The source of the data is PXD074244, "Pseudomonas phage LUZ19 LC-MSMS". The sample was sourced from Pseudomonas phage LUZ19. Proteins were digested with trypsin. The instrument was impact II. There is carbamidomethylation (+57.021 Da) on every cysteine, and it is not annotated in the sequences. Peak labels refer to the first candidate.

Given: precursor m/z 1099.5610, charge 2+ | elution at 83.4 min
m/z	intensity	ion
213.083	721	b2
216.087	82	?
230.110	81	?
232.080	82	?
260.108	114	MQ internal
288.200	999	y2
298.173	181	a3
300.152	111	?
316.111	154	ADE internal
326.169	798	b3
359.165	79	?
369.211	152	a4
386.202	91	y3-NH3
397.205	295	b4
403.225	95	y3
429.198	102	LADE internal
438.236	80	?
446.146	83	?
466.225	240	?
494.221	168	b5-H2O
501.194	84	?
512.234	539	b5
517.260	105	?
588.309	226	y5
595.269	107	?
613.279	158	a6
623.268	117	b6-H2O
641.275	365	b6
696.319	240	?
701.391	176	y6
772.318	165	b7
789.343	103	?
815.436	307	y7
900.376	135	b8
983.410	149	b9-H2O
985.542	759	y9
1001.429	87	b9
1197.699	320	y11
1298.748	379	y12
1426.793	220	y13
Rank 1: PDLADEMQTVLGLNLANDIR (prob. 99%)
Modified residues: none; Theoretical neutral mass: 2197.1049 Da; Precursor mass error: +1.2 ppm; Intensity explained: 84%; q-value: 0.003; Protein: Internal virion protein (gp37, A9J7C5)